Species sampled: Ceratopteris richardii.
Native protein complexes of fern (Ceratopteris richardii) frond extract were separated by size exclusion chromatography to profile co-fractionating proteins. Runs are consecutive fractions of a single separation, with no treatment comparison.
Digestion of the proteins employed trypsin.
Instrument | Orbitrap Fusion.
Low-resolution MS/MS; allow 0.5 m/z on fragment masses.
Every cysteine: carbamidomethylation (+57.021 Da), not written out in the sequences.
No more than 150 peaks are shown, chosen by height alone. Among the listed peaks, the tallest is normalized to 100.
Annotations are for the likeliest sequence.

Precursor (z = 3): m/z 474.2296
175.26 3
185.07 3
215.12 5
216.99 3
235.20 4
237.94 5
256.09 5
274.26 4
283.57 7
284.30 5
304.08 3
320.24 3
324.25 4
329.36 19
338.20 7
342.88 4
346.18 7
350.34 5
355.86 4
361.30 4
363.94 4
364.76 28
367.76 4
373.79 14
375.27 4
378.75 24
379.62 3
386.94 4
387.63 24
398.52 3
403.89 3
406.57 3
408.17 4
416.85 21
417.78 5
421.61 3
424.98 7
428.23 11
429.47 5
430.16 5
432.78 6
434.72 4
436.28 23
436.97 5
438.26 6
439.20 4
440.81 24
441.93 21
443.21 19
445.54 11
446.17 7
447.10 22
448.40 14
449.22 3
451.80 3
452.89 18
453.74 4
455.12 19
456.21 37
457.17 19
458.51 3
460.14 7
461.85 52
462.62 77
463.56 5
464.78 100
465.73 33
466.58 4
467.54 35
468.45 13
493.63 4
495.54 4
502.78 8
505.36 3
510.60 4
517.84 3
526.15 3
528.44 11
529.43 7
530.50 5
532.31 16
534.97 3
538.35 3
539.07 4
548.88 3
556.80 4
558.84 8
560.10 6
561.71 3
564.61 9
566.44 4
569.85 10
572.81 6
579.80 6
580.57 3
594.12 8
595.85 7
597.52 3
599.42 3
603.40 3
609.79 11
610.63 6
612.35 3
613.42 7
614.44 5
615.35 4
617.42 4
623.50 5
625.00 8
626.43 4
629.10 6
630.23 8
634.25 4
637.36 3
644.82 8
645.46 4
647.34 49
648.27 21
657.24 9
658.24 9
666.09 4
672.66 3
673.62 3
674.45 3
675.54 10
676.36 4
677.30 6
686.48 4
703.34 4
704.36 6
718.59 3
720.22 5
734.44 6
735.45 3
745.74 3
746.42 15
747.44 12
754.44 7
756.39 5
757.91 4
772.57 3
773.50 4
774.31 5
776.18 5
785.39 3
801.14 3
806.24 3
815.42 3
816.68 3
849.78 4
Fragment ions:
- 532.31: y5
- 647.34: y6
- 746.42: y7
- 373.79: y7 2+
- 447.10: y8 2+
- 528.44: b4
- 675.54: b5
- 387.63: b6 2+
- 445.54: b7 2+
- 657.24: b5-H2O
- 658.24: b5-NH3
- 378.75: b6-H2O 2+
- 436.28: b7-H2O 2+
- 502.78: b8 2+ or y9-H2O 2+
- 648.27: y6 iso1
- 676.36: b5 iso1
Interpretation: ERIEM(ox)VDDAAQK
Confidence in the match: high
Chemical formula: C57H97N17O23S | Monoisotopic mass: 1419.6664 Da | Precursor mass error: +0.4 ppm | Bonds covered: 4 of 11 | Source protein: Bet v I/Major latex protein domain-containing protein (KP509_01G126000, A0A8T2VKQ7) | Residues: 69-80 | Precursor neutral mass: 1419.667 Da